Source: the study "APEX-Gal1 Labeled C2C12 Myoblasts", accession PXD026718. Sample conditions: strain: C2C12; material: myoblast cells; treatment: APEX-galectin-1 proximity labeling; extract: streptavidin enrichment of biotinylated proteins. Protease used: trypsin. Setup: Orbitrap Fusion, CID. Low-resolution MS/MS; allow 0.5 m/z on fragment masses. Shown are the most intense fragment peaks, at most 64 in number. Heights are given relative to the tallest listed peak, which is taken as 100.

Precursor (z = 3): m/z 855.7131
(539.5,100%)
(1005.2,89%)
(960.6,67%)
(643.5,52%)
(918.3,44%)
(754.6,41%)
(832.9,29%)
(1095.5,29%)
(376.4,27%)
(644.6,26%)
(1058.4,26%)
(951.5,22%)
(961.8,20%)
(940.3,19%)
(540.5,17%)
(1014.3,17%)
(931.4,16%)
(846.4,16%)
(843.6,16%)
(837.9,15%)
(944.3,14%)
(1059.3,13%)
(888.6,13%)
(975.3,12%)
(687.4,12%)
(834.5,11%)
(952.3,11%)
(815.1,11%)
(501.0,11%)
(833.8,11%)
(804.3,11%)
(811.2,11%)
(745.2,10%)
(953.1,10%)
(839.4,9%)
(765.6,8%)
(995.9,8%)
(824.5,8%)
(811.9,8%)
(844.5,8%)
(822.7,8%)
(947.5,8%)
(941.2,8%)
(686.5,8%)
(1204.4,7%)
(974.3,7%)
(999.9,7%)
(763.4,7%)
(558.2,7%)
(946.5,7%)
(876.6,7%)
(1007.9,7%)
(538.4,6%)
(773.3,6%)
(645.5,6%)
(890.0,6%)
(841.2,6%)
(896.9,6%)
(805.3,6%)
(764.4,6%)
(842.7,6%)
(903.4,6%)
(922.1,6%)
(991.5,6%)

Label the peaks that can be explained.
376.4 (y1 +K[TMT6plex]) | 539.5 (y2 +Y) | 686.5 (y3 +F) | 888.6 (y5 +DS) | 754.6 (y10^2) | 687.4 (b6) | 944.3 (b8 +QE) | 1058.4 (b9 +N) | 839.4 (b14^2) | 896.9 (b15^2 +D) | 1014.3 (b17^2 +SF) | 1095.5 (b18^2 +Y) | 1005.2 (b17-H2O^2) | 940.3 (y13^2 or b16^2) | 540.5 (y2+i) | 1059.3 (b9+i)

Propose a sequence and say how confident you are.
1. EAGENWQENPETYEDSFYK[TMT6plex]	very high

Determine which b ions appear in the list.
b6, b8, b9, b14, b15, b17 and b18.

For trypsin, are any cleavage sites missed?
The peptide contains none.

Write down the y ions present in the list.
y1, y2, y3, y5 and y10.